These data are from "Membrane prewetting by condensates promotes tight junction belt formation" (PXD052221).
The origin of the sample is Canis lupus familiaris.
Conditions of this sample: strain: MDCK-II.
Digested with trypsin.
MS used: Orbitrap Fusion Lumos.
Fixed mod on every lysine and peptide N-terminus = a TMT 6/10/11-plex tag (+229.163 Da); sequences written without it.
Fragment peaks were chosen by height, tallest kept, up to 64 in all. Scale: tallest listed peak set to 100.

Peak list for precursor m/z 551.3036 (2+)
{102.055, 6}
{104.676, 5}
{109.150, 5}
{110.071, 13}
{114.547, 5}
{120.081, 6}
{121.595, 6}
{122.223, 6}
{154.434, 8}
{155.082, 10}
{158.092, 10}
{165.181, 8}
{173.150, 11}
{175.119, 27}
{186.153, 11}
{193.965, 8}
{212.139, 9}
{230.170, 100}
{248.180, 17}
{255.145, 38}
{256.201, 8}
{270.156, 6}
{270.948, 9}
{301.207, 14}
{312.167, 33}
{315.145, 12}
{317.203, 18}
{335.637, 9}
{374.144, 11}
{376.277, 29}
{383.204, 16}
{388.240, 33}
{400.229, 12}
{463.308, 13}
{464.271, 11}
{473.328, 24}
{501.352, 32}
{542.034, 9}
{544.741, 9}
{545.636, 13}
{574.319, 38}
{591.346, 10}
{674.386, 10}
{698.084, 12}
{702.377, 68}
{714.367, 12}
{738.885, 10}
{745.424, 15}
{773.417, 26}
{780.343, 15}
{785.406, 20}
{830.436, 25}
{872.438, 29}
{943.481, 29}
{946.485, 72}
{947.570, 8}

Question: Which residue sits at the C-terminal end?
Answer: Arginine, symbol R.

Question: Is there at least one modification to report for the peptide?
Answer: No, there is none to report.

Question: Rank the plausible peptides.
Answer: {"SAWQAGPR": 0.99}

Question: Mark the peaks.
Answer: 158.092 = y1-NH3; 175.119 = y1; 230.170 = cleaved tag; 255.145 = y2-NH3; 312.167 = y3-NH3; 317.203 = b1; 383.204 = y4-NH3; 388.240 = b2; 400.229 = y4; 574.319 = b3; 674.386 = a4; 702.377 = b4; 714.367 = y6; 745.424 = a5; 773.417 = b5; 785.406 = y7; 830.436 = b6